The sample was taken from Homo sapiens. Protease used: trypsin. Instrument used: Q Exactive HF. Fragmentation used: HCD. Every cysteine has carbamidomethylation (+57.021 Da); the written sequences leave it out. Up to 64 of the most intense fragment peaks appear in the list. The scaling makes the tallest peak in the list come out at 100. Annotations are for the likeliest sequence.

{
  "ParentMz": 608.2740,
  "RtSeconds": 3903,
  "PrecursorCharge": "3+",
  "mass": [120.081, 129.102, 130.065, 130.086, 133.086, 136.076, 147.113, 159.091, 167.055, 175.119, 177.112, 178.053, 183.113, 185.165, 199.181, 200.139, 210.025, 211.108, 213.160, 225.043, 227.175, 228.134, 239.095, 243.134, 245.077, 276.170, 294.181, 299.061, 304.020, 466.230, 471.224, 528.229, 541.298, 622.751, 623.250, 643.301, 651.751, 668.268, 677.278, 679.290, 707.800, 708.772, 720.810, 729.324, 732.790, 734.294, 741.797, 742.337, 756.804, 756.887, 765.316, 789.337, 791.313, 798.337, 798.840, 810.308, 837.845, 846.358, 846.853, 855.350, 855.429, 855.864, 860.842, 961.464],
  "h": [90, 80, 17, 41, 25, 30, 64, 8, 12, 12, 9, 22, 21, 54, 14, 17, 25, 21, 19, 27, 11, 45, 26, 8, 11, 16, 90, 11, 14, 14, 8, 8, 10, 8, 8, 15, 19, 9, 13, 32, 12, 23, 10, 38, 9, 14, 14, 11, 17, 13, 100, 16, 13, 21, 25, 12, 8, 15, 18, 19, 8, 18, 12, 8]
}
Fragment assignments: -
Match: not identified
Neutral mass: 1821.800 Da